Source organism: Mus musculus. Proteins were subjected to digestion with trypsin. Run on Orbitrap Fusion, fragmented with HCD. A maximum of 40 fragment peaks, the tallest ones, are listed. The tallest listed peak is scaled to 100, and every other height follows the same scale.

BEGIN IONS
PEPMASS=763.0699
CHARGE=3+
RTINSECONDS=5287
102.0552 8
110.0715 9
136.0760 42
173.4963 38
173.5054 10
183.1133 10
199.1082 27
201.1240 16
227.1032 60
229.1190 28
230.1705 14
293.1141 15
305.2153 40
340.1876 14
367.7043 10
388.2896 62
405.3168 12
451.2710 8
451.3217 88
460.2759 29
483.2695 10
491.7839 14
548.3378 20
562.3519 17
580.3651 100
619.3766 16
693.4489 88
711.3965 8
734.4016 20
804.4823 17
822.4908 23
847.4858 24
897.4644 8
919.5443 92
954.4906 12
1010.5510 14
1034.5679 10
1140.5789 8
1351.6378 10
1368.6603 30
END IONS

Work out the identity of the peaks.
y1 +K[TMTpro] at 451.32, y2 +E at 580.37, y3 +L at 693.45, y4 +E at 822.49, y5 +P at 919.54, y5++ at 460.28, y6 +D at 1034.57, b2 +LD at 229.12, b5 +ADK[TMTpro] at 847.49, b6 +Y at 1010.55, b9 +END at 1368.66, y2-H2O at 562.35, y4-H2O at 804.48, y5-H2O++ at 451.27, b9-NH3 at 1351.64, a2 at 201.12, internal PE-CO at 199.11, internal PE at 227.10, internal YE at 293.11, internal PEL at 340.19, internal DK[TMTpro] at 548.34, internal ADK[TMTpro] at 619.38, internal DK[TMTpro]Y at 711.40, internal DADK[TMTpro] at 734.40, imm E at 102.06, imm Y at 136.08, cleaved tag at 305.22

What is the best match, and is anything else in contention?
LDADK[TMTpro]YENDPELEK[TMTpro]
Reliability: almost certain